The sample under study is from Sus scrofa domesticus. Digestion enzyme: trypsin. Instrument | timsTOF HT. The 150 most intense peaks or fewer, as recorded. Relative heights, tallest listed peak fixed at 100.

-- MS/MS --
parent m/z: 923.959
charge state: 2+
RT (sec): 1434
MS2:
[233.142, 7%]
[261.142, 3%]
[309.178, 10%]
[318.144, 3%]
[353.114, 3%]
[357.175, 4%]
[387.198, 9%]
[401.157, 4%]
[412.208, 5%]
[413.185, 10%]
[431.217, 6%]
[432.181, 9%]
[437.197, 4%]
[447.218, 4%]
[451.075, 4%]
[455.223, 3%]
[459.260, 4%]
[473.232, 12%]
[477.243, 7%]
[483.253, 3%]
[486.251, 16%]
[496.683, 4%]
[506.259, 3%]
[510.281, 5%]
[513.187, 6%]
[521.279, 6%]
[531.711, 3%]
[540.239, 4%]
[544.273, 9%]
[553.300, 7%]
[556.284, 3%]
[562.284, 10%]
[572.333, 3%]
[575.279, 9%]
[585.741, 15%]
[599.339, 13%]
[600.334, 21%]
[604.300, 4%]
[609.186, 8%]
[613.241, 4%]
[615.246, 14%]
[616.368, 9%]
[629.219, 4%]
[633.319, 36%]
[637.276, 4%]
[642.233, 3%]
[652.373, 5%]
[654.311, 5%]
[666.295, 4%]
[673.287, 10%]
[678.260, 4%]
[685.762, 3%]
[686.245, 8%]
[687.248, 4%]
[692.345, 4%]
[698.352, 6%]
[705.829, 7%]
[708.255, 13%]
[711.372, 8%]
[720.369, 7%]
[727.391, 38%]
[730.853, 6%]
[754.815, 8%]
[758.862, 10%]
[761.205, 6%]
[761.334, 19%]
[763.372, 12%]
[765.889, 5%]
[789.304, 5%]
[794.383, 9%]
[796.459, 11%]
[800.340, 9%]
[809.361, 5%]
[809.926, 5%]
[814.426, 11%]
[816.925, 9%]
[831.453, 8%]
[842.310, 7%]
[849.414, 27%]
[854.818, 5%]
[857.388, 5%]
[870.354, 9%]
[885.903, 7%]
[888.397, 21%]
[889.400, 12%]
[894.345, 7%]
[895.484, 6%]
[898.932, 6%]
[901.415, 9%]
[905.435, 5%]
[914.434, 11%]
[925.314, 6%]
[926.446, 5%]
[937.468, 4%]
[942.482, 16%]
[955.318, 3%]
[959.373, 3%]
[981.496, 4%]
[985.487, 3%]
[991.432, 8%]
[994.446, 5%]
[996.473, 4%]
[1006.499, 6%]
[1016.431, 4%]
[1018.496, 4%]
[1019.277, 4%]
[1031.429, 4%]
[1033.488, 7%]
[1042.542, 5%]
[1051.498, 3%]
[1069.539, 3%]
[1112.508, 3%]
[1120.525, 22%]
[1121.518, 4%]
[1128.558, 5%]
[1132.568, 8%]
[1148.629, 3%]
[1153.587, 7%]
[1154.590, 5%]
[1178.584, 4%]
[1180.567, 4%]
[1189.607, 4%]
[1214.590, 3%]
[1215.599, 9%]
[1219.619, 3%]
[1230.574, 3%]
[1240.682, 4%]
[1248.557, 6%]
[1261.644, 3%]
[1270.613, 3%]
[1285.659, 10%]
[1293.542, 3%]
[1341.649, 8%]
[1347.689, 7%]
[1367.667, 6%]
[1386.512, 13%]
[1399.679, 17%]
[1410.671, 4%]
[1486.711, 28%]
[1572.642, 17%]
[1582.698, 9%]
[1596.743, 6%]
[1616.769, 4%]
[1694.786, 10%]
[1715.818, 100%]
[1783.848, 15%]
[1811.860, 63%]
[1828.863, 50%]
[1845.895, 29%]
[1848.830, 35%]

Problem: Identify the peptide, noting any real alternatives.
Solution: TAAELLQSQGSQAGGSQTL
Certainty: secure, 99%

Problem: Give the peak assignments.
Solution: y6+ (562.28); y7+ +A (633.32); y10+ +GSQ (905.44); y11+ +Q (1033.49); y12+ +S (1120.53); y13+ +Q (1248.56); b5+ (486.25); b6+ +L (599.34); b7+ +Q (727.39); b8+ +S (814.43); b9+ +Q (942.48); b12+ +GSQ (1214.59); b13+ +A (1285.66); b15+ +GG (1399.68); b16+ +S (1486.71); b18+ +QT (1715.82); y4-NH3+ (431.22); y6-H2O+ (544.27); y10-NH3+ (888.40); y13-H2O+ (1230.57); b10-H2O+ (981.50); b17-H2O+ (1596.74); y10-NH3+ isotope (889.40)